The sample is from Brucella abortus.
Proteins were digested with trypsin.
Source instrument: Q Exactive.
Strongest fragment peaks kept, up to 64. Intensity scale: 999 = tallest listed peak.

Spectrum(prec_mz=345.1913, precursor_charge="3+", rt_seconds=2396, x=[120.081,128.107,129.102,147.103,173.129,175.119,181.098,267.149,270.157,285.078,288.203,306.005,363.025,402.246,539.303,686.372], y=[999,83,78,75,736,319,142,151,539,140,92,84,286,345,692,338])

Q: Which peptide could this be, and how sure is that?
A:
1. TVFFHNLR	99%

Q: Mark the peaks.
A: imm F = 120.08 | a2 = 173.13 | y4 = 539.30 | y4++ = 270.16 | y3 = 402.25 | y5 = 686.37 | y1 = 175.12 | y2 = 288.20